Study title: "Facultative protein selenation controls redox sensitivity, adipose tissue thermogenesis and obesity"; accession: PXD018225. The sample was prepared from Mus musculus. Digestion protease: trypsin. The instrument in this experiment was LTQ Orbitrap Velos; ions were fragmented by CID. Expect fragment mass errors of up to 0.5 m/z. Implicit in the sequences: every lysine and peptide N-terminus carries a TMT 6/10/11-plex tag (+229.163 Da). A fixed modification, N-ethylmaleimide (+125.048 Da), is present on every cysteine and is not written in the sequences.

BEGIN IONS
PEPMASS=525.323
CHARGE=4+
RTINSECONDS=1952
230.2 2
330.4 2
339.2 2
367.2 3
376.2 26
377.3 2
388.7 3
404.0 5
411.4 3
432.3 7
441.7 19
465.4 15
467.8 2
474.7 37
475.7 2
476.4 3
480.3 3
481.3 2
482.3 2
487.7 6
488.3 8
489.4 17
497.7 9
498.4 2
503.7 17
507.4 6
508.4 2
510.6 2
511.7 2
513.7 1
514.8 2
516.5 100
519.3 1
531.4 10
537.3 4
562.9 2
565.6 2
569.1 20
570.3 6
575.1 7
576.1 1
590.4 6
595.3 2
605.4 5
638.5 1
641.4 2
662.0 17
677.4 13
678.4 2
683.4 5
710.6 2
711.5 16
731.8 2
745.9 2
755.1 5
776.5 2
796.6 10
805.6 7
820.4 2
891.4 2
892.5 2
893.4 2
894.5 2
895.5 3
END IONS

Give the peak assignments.
474.7	b8³⁺
376.2	y1
441.7	b7³⁺
489.4	y2
503.7	b9³⁺
662.0	b7²⁺
711.5	b8²⁺
677.4	y4
796.6	b10-H2O²⁺
805.6	b10²⁺
590.4	y3
605.4	b6²⁺
755.1	b9²⁺
377.3	y1 M+1
678.4	y4 M+1

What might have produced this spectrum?
KVTHGCIVSTIK
Assignment confidence: 90%
Could also be: nothing close

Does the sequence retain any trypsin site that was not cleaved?
The enzyme failed to cut after K1, giving a count of 1.